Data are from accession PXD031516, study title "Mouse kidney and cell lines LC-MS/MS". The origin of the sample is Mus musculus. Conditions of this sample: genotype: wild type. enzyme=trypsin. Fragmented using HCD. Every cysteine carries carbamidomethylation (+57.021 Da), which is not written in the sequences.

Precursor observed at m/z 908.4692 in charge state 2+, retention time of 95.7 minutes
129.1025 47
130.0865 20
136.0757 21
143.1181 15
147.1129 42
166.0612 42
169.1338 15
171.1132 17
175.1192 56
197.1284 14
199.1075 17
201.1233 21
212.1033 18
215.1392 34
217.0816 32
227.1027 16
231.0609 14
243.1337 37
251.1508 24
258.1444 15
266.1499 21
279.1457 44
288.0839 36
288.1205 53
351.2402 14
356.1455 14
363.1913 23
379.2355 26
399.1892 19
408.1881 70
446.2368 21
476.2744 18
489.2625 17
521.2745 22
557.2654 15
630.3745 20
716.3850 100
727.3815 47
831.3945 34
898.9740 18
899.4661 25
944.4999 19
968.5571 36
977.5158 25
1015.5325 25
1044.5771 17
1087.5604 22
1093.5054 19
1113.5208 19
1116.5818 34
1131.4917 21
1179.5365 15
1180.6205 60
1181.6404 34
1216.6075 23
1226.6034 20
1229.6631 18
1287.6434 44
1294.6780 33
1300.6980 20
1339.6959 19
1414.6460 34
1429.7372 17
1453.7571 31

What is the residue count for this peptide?
Its length is 16 residues.

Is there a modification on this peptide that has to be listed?
Yes. Modification entry: deamidation on N11.

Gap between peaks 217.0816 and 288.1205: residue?
Gap 71.0389: alanine (A), residue mass 71.0371.

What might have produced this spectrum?
1. TDAVEALTALN[Deamidated]HYQIR [confident, 98%]

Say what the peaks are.
| m/z | ion |
|---|---|
| 136.08 | imm(Y) |
| 175.12 | y1 |
| 217.08 | b2 |
| 288.12 | b3 |
| 716.39 | y5 |
| 899.47 | prec-H2O^2+ |
| 944.50 | y7 |
| 1015.53 | y8 |
| 1116.58 | y9 |
| 1229.66 | y10 |
| 1300.70 | y11 |
| 1429.74 | y12 |